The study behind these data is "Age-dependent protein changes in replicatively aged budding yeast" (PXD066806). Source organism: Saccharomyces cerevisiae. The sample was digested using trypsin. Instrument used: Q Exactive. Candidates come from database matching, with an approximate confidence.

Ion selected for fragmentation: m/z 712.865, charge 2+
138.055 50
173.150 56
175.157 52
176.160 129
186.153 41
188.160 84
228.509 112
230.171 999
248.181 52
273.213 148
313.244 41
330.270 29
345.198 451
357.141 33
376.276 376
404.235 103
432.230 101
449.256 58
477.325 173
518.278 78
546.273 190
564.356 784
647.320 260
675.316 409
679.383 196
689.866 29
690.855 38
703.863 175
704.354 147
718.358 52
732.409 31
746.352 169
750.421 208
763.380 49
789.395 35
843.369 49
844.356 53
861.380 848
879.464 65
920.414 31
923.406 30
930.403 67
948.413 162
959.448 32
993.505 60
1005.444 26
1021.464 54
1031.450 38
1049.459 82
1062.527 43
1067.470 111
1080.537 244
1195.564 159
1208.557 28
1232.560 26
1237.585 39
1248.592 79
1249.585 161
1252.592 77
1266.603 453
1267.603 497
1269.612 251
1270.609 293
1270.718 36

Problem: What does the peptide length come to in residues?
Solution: 9 residues long.

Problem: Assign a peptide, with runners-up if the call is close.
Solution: {"(+229.16)-DSNEADSTK(+229.16)": "99%"}

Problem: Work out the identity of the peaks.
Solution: {"intact tag": 230.171, "b1": 345.198, "y1": 376.276, "a2": 404.235, "b2": 432.230, "y2": 477.325, "a3": 518.278, "b3": 546.273, "y3": 564.356, "a4": 647.320, "b4": 675.316, "y4": 679.383, "p-H2O 2+": 703.863, "p-NH3 2+": 704.354, "a5": 718.358, "y5-H2O": 732.409, "b5": 746.352, "y5": 750.421, "b6-H2O": 843.369, "b6-NH3": 844.356, "b6": 861.380, "y6": 879.464, "a7": 920.414, "b7-H2O": 930.403, "b7": 948.413, "y7": 993.505, "a8": 1021.464, "b8-H2O": 1031.450, "b8": 1049.459, "y8-H2O": 1062.527, "y8": 1080.537}